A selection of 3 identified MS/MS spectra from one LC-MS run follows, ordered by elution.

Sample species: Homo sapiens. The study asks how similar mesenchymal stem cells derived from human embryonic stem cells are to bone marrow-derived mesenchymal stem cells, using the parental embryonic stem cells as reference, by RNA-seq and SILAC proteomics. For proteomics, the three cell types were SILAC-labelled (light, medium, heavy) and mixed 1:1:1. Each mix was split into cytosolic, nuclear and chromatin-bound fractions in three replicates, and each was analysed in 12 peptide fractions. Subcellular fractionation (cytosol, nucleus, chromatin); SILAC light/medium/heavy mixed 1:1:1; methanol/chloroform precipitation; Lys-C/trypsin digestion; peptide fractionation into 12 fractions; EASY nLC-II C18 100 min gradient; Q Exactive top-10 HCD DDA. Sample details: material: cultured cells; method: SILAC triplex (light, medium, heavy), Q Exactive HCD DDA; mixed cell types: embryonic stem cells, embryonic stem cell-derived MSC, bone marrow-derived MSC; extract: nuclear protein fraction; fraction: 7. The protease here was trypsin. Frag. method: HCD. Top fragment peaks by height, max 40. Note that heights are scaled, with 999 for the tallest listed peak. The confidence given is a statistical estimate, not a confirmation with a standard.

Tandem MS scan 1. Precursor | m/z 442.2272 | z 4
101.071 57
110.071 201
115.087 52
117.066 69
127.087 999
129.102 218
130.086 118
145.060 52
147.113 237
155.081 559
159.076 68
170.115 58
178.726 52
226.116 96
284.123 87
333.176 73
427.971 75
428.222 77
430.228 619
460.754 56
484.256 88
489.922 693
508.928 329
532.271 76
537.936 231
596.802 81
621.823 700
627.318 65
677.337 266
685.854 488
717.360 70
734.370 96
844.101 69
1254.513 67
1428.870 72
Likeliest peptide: GPSGPQGIRGDKGEPGEK
Confidence in the match: fairly high
Protein match: Collagen alpha-2(I) chain (COL1A2, P08123)
Order taken from the database: G7-E14, G16-E17
Labelled peaks:
a2	127.087
y12^2+	621.823
y14^3+	489.922
y4	430.228
b2	155.081
y13^2+	685.854
y15^3+	508.928
y1	147.113
y16^3+	537.936
y1-H2O	129.102
y1-NH3	130.086
internal-PQ	226.116
y14^2+	734.370
internal-GEP	284.123
y17^4+ 13C	428.222
y17^4+	427.971
y3	333.176
b15^2+	717.360
internal-SG-CO	117.066
immonium Q	101.071
internal-SG	145.060

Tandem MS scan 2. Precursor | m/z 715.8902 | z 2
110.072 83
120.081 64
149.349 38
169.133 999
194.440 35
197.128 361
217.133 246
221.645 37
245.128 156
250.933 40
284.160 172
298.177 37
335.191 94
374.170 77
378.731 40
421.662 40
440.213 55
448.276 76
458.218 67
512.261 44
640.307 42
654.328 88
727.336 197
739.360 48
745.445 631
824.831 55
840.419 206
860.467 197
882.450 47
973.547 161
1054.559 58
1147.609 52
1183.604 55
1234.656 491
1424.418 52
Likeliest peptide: PVSSSIDPSLLSTK
Confidence in the match: high
Protein match: Neuron navigator 1 (NAV1, Q8NEY1)
Order taken from the database: P1-V2, P8-L10, T13-K14
Labelled peaks:
a2	169.133
y7	745.445
y12	1234.656
b2	197.128
y8	860.467
b3	284.160
y9	973.547
y3	335.191
y4	448.276
b5	458.218
b5-H2O	440.213
b12	1183.604
y11	1147.609
internal-PSL	298.177

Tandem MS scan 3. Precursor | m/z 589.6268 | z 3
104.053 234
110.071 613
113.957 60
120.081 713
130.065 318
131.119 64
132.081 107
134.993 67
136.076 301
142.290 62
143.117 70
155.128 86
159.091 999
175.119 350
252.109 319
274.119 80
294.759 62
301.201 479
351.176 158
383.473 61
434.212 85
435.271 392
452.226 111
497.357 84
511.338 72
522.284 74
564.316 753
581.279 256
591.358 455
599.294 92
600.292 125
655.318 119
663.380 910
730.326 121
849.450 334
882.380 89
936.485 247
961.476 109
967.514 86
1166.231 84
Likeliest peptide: NHVTFMTSWVEFLR
Confidence in the match: high
Protein match: Sacsin (SACS, Q9NZJ4)
Order taken from the database: N1-H2, F12-L13
Labelled peaks:
immonium W	159.091
y5	663.380
y4	564.316
immonium F	120.081
immonium H	110.071
y3	435.271
y1	175.119
y6	849.450
b2	252.109
b5-H2O	581.279
y7	936.485
immonium M	104.053
b3	351.176
b6	730.326
b4	452.226
b5	599.294
b4-H2O	434.212
internal-SW	274.119